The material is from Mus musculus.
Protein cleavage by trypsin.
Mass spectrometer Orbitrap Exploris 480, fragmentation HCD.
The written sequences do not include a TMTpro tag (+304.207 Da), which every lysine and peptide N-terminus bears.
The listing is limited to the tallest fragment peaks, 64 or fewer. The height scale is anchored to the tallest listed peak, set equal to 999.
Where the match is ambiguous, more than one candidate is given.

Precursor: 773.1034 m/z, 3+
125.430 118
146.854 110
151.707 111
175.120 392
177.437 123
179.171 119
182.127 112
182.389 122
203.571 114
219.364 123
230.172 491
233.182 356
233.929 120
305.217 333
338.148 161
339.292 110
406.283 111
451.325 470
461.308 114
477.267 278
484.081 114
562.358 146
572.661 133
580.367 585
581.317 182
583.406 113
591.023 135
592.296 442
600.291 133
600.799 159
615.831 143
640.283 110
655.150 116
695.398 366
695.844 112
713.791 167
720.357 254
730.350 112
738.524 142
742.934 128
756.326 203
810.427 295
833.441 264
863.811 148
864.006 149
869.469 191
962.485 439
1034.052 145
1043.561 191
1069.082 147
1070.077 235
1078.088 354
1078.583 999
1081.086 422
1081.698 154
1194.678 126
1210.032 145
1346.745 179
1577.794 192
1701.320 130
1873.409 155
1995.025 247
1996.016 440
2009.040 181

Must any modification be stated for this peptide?
No, none to report.

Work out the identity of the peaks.
y1 +K at 451.325, y2 +E at 580.367, y3 +D at 695.398, y4 +D at 810.427, y7++ +ELK at 742.934, b2 +GD at 477.267, b3 +D at 592.296, b4 +Q at 720.357, b5 +L at 833.441, b6 +E at 962.485, b10++ at 869.469, y2-H2O at 562.358, cleaved tag at 305.217

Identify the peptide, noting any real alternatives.
GDDQLELKDDEK (very strong)

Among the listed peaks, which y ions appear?
y1, y2, y3, y4 and y7.

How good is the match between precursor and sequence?
Theoretical m/z = 773.0950, thus error = +10.9 ppm.

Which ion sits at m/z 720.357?
Ion b4 is the peak at m/z 720.357: the first 4 residues (GDDQ), charge 1+.

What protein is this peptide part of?
Heterogeneous nuclear ribonucleoproteins C1/C2 (Hnrnpc, Q9Z204), residues 284 to 295.